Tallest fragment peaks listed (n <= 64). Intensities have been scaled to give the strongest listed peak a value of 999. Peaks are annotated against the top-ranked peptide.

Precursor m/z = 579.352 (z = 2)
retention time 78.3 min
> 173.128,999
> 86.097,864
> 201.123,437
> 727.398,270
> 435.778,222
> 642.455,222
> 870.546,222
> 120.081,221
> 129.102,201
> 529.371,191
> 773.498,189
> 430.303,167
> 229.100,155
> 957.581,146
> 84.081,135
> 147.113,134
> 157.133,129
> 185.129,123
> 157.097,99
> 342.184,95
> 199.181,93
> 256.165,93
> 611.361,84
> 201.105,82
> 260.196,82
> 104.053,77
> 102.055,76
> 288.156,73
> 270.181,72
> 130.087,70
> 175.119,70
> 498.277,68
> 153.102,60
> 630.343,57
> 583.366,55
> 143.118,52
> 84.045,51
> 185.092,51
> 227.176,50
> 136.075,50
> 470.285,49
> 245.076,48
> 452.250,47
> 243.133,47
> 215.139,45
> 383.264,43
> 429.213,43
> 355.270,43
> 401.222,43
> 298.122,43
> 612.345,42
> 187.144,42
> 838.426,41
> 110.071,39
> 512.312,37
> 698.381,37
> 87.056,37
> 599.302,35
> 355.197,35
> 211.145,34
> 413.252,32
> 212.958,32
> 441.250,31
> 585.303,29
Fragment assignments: y1 +K = 147.113, y2 +L = 260.196, y4 +GL = 430.303, y5 +V = 529.371, y6 +I = 642.455, y7 +M = 773.498, y8 +P = 870.546, y8++ = 435.778, y9 +S = 957.581, b2 +SL = 201.123, b3 +S = 288.156, y1-H2O = 129.102, y1-NH3 = 130.087, y3-H2O = 355.270, y9-H2O++ = 470.285, a2 = 173.128, internal VG = 157.097, internal SP = 185.092, internal LL-CO = 199.181, internal PM-CO = 201.105, internal LL = 227.176, internal PM = 229.100, internal IVG = 270.181, internal PMI = 342.184, internal IVGL = 383.264, internal MIVG = 401.222, internal PMIV = 441.250, internal PMIVG = 498.277, internal PMIVGL = 611.361, immonium K-NH3 = 84.081, immonium L/I = 86.097, immonium M = 104.053
Top candidate: SLSPMIVGLLK
Certainty: very strong
Mods: none; Theoretical neutral mass: 1156.6890 Da; Explained intensity: 73%; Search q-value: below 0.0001

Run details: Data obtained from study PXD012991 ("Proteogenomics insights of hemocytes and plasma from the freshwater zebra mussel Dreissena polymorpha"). The material is from Dreissena polymorpha. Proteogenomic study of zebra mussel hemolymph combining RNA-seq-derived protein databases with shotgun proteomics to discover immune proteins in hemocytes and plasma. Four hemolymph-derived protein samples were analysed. The protein sample was treated with trypsin for digestion. The measurements were made on Q Exactive.